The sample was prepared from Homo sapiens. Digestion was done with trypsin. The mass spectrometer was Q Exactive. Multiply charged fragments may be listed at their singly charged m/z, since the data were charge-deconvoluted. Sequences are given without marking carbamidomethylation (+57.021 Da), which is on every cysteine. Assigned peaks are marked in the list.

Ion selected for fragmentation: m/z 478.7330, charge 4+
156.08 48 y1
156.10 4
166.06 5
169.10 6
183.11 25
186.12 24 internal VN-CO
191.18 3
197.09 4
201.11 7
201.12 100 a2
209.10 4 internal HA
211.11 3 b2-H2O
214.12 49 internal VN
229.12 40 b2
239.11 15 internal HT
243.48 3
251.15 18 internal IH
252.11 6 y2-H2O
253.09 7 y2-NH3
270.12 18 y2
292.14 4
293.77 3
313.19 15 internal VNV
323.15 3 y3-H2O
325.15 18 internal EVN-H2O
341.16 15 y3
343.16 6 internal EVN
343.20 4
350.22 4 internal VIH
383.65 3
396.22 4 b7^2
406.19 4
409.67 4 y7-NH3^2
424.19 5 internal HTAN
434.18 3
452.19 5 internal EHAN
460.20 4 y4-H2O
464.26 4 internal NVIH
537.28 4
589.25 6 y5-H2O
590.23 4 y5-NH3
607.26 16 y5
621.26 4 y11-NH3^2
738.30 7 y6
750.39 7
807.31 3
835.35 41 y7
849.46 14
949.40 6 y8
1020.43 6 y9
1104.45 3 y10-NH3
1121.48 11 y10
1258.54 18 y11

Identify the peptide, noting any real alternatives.
VEVNVIHTANPMEHANH
Probability correct: 0.99

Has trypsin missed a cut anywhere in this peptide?
No missed cleavages.

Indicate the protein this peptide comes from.
Calsyntenin-1 (CLSTN1, O94985), residues 808 to 824.

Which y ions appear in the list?
y1, y2, y3, y5, y6, y7, y8, y9, y10 and y11.

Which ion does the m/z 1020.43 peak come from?
The ion observed at m/z 1020.43 is y9. It represents the last 9 residues (ANPMEHANH), charge 1+.